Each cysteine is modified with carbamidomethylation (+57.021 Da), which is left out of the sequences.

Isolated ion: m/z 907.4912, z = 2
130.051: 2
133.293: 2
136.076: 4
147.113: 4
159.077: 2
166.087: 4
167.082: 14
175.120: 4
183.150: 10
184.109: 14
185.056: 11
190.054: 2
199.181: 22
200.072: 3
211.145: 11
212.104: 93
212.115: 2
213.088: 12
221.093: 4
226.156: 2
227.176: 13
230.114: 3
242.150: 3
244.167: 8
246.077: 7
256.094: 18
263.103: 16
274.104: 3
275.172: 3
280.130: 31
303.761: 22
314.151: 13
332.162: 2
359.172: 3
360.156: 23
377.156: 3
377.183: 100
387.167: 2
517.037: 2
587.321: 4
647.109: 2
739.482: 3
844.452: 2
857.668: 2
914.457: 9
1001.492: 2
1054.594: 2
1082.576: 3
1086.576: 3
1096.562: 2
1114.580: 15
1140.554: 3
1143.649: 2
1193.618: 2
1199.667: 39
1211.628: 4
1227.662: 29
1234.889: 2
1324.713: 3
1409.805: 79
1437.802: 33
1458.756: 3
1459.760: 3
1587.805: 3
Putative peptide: LLEGEESRISLPLPNF
Confidence: 99%
Competing matches: none in contention
Modified residues: none
Elemental formula: C82H132N20O26
Theoretical neutral mass: 1812.9622 Da
Error: +3.1 ppm
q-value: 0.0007
Order not shown by the fragments: G4-E6, S7-R8, I9-S10
What each peak is: 166.087 = y1 | 280.130 = y2 | 377.183 = y3 | 587.321 = y5 | 1143.649 = y10 | 1458.756 = y13 | 1587.805 = y14 | 227.176 = b2 | 914.457 = b8 | 1114.580 = b10 | 1227.662 = b11 | 1324.713 = b12 | 1437.802 = b13 | 263.103 = y2-NH3 | 359.172 = y3-H2O | 360.156 = y3-NH3 | 1096.562 = b10-H2O | 199.181 = a2 | 1086.576 = a10 | 1199.667 = a11 | 1409.805 = a13 | 183.150 = internal LP-CO | 184.109 = internal PN-CO | 211.145 = internal LP | 212.104 = internal PN | 1459.760 = y13+i

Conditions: This sample is of Equus caballus origin. Sample conditions: material: dental pulp of cheek tooth; extract: guanidine hydrochloride extract. The digesting enzyme was trypsin. MS/MS acquired on Q Exactive HF.